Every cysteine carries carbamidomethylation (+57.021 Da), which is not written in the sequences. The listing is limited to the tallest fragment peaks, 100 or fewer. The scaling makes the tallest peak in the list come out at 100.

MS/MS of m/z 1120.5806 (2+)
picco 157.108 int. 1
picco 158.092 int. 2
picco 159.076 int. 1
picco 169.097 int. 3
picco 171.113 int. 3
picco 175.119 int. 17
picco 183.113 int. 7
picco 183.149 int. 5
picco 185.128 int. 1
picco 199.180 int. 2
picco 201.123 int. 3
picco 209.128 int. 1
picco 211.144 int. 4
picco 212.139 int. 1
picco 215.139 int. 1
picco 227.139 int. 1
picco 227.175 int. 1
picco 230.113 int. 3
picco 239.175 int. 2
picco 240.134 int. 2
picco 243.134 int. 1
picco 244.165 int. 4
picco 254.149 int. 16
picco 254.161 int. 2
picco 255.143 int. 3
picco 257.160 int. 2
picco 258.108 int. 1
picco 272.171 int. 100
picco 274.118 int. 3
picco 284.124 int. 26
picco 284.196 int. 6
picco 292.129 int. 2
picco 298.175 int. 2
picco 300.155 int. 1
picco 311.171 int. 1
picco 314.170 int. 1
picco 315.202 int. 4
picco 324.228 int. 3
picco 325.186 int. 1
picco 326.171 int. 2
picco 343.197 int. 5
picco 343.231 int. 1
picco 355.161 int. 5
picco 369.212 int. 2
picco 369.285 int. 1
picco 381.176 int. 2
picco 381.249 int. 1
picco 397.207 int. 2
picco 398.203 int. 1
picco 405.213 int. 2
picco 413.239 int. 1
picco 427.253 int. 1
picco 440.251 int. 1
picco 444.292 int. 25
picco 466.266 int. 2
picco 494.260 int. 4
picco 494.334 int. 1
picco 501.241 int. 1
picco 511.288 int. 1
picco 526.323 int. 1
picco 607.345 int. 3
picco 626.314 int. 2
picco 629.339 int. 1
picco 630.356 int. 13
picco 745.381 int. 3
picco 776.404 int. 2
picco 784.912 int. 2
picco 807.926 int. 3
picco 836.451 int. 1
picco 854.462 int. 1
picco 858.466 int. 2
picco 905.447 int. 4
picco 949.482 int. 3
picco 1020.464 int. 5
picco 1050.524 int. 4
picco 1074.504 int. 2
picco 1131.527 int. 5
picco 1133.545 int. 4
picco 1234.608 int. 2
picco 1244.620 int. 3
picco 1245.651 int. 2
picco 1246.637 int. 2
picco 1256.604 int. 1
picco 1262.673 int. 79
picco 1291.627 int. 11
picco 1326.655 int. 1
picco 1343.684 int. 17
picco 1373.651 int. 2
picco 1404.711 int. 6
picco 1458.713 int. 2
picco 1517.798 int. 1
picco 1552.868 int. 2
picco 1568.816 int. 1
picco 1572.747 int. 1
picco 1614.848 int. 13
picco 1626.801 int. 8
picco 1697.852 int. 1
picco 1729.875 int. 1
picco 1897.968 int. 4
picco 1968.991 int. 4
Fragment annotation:
m/z 175.119: y1 +R
m/z 272.171: y2 +P
m/z 501.241: y4 +ND
m/z 629.339: y5 +K
m/z 776.404: y6 +F
m/z 905.447: y7 +E
m/z 1234.608: y10 +LTD
m/z 1291.627: y11 +G
m/z 1404.711: y12 +L
m/z 1517.798: y13 +I
m/z 1614.848: y14 +P
m/z 807.926: y14++
m/z 1729.875: y15 +D
m/z 1897.968: y17 +PA
m/z 949.482: y17++
m/z 201.123: b2 +IS
m/z 343.197: b4 +AA
m/z 440.251: b5 +P
m/z 511.288: b6 +A
m/z 626.314: b7 +D
m/z 836.451: b9 +PI
m/z 1968.991: b19
m/z 157.108: y1-H2O
m/z 158.092: y1-NH3
m/z 254.161: y2-H2O
m/z 255.143: y2-NH3
m/z 183.113: b2-H2O
m/z 254.149: b3-H2O
m/z 325.186: b4-H2O
m/z 244.165: a3
m/z 315.202: a4
m/z 159.076: int SA
m/z 169.097: int AP
m/z 171.113: int LG
m/z 183.149: int PI-CO
m/z 199.180: int IL-CO
m/z 211.144: int PI
m/z 215.139: int LT
m/z 227.175: int IL
m/z 230.113: int SAA
m/z 240.134: int AAP
m/z 284.124: int PAD
m/z 284.196: int ILG
m/z 311.171: int AAPA
m/z 324.228: int PIL
m/z 326.171: int DPI
m/z 355.161: int APAD
m/z 381.176: int PADP
m/z 381.249: int PILG
m/z 397.207: int ADPI
m/z 405.213: int EFK
m/z 494.260: int PADPI
m/z 494.334: int PILGL
m/z 607.345: int PADPIL
Hits: {"ISAAPADPILGLTDEFKNDPR": 0.99}
PTMs: none
Molecular formula: C99H158N26O33
Theoretical neutral mass: 2239.1485 Da
Share of listed intensity explained: 59%
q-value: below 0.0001
Protein: Aminotransferase (aspC, B6EMI6)
Residues: 8-28
Taxon: Aliivibrio salmonicida
Observed mass: 2239.147 Da
Residues whose order the peaks leave open: I1-S2, L12-D14, N18-D19

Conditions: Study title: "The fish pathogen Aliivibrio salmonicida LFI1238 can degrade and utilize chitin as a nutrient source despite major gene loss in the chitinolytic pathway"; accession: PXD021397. The analysed material came from Aliivibrio salmonicida LFI1238. Sample details: strain: LFI1238; medium: minimal medium with 1% beta-chitin as sole carbon source; time: mid-exponential phase. Proteolysis: trypsin. These are HCD spectra acquired on Q Exactive.